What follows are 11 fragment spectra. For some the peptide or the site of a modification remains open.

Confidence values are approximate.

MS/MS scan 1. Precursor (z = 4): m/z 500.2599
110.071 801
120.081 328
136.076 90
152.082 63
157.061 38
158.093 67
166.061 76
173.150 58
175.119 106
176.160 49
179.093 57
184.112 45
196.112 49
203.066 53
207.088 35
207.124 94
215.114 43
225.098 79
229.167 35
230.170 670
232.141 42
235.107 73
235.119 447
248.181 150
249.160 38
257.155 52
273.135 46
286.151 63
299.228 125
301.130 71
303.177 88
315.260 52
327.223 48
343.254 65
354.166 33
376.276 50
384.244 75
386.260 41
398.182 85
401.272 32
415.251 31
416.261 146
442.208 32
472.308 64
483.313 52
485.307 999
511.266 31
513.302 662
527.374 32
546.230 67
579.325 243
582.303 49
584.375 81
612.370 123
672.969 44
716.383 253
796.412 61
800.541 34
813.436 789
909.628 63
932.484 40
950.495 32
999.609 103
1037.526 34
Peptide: [TMT6plex]-PWVSDFSHPHYLAGR
How sure: confident, 99%
Not ruled out: n/a
Modified residues: a TMT 6/10/11-plex tag on the N-terminus
Fragment assignments: 175.119 = y1 | 232.141 = y2 | 303.177 = y3 | 416.261 = y4 | 579.325 = y5 | 716.383 = y6 | 813.436 = y7 | 950.495 = y8 | 1037.526 = y9 | 327.223 = b1 | 513.302 = b2 | 612.370 = b3 | 158.093 = y1-NH3 | 215.114 = y2-NH3 | 286.151 = y3-NH3 | 796.412 = b5-H2O | 299.228 = a1 | 485.307 = a2 | 584.375 = a3 | 203.066 = internal SD | 207.088 = internal SH-H2O | 207.124 = internal HP-CO | 225.098 = internal SH | 235.107 = internal FS | 235.119 = internal HP | 273.135 = internal HY-CO | 301.130 = internal HY | 398.182 = internal PHY | 511.266 = internal PHYL | 582.303 = internal PHYLA | 110.071 = Imm-H | 120.081 = Imm-F | 136.076 = Imm-Y | 230.170 = whole tag

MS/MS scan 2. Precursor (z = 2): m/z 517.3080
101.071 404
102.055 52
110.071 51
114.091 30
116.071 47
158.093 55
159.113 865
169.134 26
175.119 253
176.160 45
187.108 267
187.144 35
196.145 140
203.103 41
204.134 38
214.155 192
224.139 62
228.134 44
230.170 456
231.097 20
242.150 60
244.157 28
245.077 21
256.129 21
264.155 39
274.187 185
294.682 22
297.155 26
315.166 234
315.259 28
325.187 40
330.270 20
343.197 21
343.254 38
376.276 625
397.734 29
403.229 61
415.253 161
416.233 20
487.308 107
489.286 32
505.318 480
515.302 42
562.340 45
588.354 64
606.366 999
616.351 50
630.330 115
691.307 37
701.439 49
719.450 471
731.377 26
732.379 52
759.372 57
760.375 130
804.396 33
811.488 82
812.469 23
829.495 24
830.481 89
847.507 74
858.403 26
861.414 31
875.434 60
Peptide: SVQLTEK[TMT6plex]
How sure: confident, 99%
Not ruled out: n/a
Modified residues: a TMT 6/10/11-plex tag on K7
Fragment assignments: 376.276 = y1 | 505.318 = y2 | 606.366 = y3 | 719.450 = y4 | 847.507 = y5 | 187.108 = b2 | 315.166 = b3 | 487.308 = y2-H2O | 588.354 = y3-H2O | 701.439 = y4-H2O | 829.495 = y5-H2O | 830.481 = y5-NH3 | 415.253 = y5-H2O^2 | 297.155 = b3-H2O | 159.113 = a2 | 203.103 = internal TE-CO | 214.155 = internal QL-CO | 228.134 = internal VQ | 231.097 = internal TE | 242.150 = internal QL | 325.187 = internal QLT-H2O | 343.197 = internal QLT | 101.071 = Imm-Q | 102.055 = Imm-E | 230.170 = whole tag

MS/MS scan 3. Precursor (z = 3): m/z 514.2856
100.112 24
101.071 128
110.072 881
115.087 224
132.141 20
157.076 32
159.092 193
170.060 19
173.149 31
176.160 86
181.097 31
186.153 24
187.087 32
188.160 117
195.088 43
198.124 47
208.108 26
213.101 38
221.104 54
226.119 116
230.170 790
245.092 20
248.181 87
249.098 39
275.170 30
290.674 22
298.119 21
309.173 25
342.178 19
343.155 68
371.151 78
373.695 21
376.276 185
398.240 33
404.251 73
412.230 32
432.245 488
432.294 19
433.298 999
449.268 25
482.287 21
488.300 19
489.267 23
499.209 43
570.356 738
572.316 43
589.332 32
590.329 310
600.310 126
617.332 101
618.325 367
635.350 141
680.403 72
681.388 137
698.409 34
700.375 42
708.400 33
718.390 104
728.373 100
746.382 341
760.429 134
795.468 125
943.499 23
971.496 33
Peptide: [TMT6plex]-W[Oxidation]WQPQHGK[TMT6plex]
How sure: likely, 75%
Not ruled out: n/a
Fragment assignments: 376.276 = y1 | 433.298 = y2 | 570.356 = y3 | 698.409 = y4 | 795.468 = y5 | 398.240 = y5^2 | 432.245 = b1 | 618.325 = b2 | 746.382 = b3 | 971.496 = b5 | 680.403 = y4-H2O | 681.388 = y4-NH3 | 600.310 = b2-H2O | 728.373 = b3-H2O | 404.251 = a1 | 590.329 = a2 | 718.390 = a3 | 943.499 = a5 | 195.088 = internal HG | 198.124 = internal QP-CO | 226.119 = internal QP | 101.071 = Imm-Q | 110.072 = Imm-H | 159.092 = Imm-W | 230.170 = whole tag

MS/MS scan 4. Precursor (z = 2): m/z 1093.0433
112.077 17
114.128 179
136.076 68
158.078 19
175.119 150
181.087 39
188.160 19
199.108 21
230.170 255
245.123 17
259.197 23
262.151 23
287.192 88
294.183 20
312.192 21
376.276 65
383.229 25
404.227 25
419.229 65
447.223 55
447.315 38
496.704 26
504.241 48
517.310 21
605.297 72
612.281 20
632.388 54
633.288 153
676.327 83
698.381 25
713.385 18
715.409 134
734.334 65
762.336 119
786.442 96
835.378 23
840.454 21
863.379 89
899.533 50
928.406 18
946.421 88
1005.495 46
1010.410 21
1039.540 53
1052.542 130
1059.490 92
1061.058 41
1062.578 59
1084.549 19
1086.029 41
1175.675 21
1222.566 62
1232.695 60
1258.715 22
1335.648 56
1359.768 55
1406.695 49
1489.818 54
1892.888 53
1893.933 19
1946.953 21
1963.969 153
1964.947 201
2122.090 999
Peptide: [TMT6plex]-GC[Carbamidomethyl]GEQ[Deamidated]TM[Oxidation]IYLAPTLAASR
How sure: confident, 99%
Not ruled out: n/a
Modified residues: a TMT 6/10/11-plex tag on the N-terminus, carbamidomethylation on C2, deamidation on Q5 and oxidation on M7
Fragment assignments: 175.119 = y1 | 262.151 = y2 | 404.227 = y4 | 517.310 = y5 | 715.409 = y7 | 786.442 = y8 | 899.533 = y9 | 1175.675 = y11 | 287.192 = b1 | 447.223 = b2 | 504.241 = b3 | 633.288 = b4 | 762.336 = b5 | 863.379 = b6 | 1010.410 = b7 | 245.123 = y2-NH3 | 698.381 = y7-NH3 | 1258.715 = y12-CH4SO | 1359.768 = y13-CH4SO | 946.421 = b7-CH4SO | 1222.566 = b9-CH4SO | 1335.648 = b10-CH4SO | 259.197 = a1 | 419.229 = a2 | 734.334 = a5 | 835.378 = a6 | 294.183 = internal PTL-H2O | 312.192 = internal PTL | 383.229 = internal LAPT | 136.076 = Imm-Y | 230.170 = whole tag

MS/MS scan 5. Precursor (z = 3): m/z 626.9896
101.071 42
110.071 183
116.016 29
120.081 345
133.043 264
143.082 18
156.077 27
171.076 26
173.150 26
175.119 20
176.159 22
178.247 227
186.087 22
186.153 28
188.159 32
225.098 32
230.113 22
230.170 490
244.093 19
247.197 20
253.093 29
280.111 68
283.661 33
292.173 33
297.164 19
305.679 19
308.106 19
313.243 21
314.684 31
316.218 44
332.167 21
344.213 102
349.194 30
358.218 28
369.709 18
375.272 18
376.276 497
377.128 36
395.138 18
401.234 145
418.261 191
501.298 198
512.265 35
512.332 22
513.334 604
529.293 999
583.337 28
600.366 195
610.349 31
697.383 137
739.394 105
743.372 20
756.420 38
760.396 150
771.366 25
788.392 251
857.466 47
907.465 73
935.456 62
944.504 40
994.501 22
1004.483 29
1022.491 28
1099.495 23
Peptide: [TMT6plex]-NGQVC[Carbamidomethyl]FSTQDHK[TMT6plex]
How sure: confident, 99%
Not ruled out: n/a
Modified residues: a TMT 6/10/11-plex tag on the N-terminus, carbamidomethylation on C5 and a TMT 6/10/11-plex tag on K12
Fragment assignments: 376.276 = y1 | 513.334 = y2 | 314.684 = y3^2 | 756.420 = y4 | 857.466 = y5 | 944.504 = y6 | 344.213 = b1 | 401.234 = b2 | 529.293 = b3 | 788.392 = b5 | 935.456 = b6 | 1022.491 = b7 | 305.679 = y3-H2O^2 | 739.394 = y4-NH3 | 369.709 = y4-H2O^2 | 512.265 = b3-NH3 | 610.349 = b4-H2O | 771.366 = b5-NH3 | 1004.483 = b7-H2O | 316.218 = a1 | 501.298 = a3 | 760.396 = a5 | 907.465 = a6 | 994.501 = a7 | 186.087 = internal GQ | 225.098 = internal DH-CO | 230.113 = internal TQ | 244.093 = internal QD | 253.093 = internal DH | 280.111 = internal C[Carbamidomethyl]F-CO | 308.106 = internal C[Carbamidomethyl]F | 377.128 = internal C[Carbamidomethyl]FS-H2O | 395.138 = internal C[Carbamidomethyl]FS | 101.071 = Imm-Q | 110.071 = Imm-H | 120.081 = Imm-F | 133.043 = Imm-C(cam) | 230.170 = whole tag

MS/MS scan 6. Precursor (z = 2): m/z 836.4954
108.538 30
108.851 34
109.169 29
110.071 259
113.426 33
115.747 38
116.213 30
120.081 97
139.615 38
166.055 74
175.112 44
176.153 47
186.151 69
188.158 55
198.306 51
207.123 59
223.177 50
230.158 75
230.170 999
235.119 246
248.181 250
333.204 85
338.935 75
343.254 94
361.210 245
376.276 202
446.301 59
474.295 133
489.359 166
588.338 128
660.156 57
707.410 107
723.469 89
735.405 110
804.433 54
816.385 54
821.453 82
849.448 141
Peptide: [TMT6plex]-MLNFNVPHIK[TMT6plex] selected as M+1
How sure: confident, 99%
Not ruled out: n/a
Modified residues: a TMT 6/10/11-plex tag on the N-terminus and a TMT 6/10/11-plex tag on K10
Fragment assignments: 376.276 = y1 | 489.359 = y2 | 723.469 = y4 | 361.210 = b1 | 474.295 = b2 | 588.338 = b3 | 735.405 = b4 | 849.448 = b5 | 446.301 = a2 | 707.410 = a4 | 821.453 = a5 | 110.071 = Imm-H | 120.081 = Imm-F | 230.170 = whole tag

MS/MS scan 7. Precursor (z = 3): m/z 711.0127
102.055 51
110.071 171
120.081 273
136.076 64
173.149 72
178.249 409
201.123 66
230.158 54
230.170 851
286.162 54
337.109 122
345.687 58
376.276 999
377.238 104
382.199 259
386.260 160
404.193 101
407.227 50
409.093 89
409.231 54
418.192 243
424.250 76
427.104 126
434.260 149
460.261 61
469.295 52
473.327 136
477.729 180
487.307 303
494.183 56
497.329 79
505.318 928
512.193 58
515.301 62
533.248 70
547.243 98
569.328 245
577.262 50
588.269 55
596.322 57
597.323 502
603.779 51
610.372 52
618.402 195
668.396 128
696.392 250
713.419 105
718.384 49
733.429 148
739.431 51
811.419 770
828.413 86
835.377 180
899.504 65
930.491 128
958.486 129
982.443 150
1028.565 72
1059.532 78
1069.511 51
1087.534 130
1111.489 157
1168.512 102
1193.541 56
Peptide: [TMT6plex]-FGYVDFESAEDLEK[TMT6plex] + an aluminium ion in place of three protons (+23.958 Da) (site open)
How sure: probable, 90%
Not ruled out: n/a
Fragment assignments: 376.276 = y1 | 505.318 = y2 | 618.402 = y3 | 733.429 = y4 | 377.238 = b1 | 434.260 = b2 | 597.323 = b3 | 696.392 = b4 | 835.377 = b5 | 982.443 = b6 | 1111.489 = b7 | 487.307 = y2-H2O | 569.328 = a3 | 668.396 = a4 | 102.055 = Imm-E | 120.081 = Imm-F | 136.076 = Imm-Y | 230.170 = whole tag

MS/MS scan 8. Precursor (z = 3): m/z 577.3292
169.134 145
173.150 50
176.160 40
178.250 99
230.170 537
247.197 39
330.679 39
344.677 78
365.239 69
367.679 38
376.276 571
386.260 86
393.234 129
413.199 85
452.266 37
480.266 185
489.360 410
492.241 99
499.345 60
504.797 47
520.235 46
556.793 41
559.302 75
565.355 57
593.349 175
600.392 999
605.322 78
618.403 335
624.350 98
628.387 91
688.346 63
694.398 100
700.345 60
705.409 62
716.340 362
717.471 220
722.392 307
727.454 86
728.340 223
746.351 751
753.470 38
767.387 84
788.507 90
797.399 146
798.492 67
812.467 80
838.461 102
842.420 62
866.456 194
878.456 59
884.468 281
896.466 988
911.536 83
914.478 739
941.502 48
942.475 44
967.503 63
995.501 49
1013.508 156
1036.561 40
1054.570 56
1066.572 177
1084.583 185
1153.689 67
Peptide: no reliable match

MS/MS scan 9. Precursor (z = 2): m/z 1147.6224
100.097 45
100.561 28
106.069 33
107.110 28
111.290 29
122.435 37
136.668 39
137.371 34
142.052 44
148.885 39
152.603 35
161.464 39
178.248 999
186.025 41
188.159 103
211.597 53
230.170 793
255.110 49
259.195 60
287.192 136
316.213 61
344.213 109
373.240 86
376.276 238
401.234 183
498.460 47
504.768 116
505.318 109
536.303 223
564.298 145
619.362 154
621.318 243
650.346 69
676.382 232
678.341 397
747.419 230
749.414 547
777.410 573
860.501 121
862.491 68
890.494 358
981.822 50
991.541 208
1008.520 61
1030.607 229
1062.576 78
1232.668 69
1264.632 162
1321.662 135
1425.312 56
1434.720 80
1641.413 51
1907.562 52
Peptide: [TMT6plex]-GGGYGGVLTASDGLLAGNEK[TMT6plex]
How sure: confident, 99%
Not ruled out: n/a
Modified residues: a TMT 6/10/11-plex tag on the N-terminus and a TMT 6/10/11-plex tag on K20
Specificity: one end was not made by the enzyme
Fragment assignments: 376.276 = y1 | 505.318 = y2 | 619.362 = y3 | 676.382 = y4 | 747.419 = y5 | 860.501 = y6 | 1030.607 = y8 | 1232.668 = y10 | 287.192 = b1 | 344.213 = b2 | 401.234 = b3 | 564.298 = b4 | 621.318 = b5 | 678.341 = b6 | 777.410 = b7 | 890.494 = b8 | 991.541 = b9 | 1062.576 = b10 | 1264.632 = b12 | 1321.662 = b13 | 259.195 = a1 | 373.240 = a3 | 536.303 = a4 | 650.346 = a6 | 749.414 = a7 | 230.170 = whole tag

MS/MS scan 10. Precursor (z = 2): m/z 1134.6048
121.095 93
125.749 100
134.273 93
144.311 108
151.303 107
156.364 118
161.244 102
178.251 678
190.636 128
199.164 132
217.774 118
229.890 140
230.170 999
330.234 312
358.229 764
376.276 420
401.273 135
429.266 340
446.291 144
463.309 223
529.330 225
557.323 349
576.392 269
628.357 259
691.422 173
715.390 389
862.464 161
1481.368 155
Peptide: [TMT6plex]-QAQASFWTAEEVDLSK[TMT6plex]
How sure: confident, 99%
Not ruled out: n/a
Modified residues: a TMT 6/10/11-plex tag on the N-terminus and a TMT 6/10/11-plex tag on K16
Fragment assignments: 376.276 = y1 | 463.309 = y2 | 576.392 = y3 | 691.422 = y4 | 358.229 = b1 | 429.266 = b2 | 557.323 = b3 | 628.357 = b4 | 715.390 = b5 | 862.464 = b6 | 330.234 = a1 | 401.273 = a2 | 529.330 = a3 | 230.170 = whole tag

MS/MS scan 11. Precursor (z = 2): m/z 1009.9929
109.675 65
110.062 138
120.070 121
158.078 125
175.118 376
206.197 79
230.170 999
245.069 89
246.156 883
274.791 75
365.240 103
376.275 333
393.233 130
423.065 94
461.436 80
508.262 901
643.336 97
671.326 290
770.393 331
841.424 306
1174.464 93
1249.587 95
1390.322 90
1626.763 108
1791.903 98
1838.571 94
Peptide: [TMT6plex]-YDYVAVFN[Deamidated]GGEVNDAR
How sure: possible, 50%
Not ruled out: [TMT6plex]-YDYVAVFNGGEVNDAR selected as M+1 (unlikely, 30%); [TMT6plex]-YDYVAVFNGGEVN[Deamidated]DAR (unlikely, 10%)
Fragment assignments (best match): 175.118 = y1 | 246.156 = y2 | 1249.587 = y12 | 1626.763 = y15 | 393.233 = b1 | 508.262 = b2 | 671.326 = b3 | 770.393 = b4 | 841.424 = b5 | 365.240 = a1 | 643.336 = a3 | 230.170 = whole tag

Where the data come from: Biological source: Homo sapiens. The study measures time-resolved protein secretion of the hepatocyte cell lines HepG2 and HepaRG after acute-phase stimulation with IL1b or IL6, using short serum-free collection windows over several days. It also tests ADAM and matrix metalloprotease inhibitors, such as TAPI-0, for their effect on cell surface shedding. Samples were multiplexed with TMT labels. Proteolytic enzyme: trypsin. Which instrument? Q Exactive.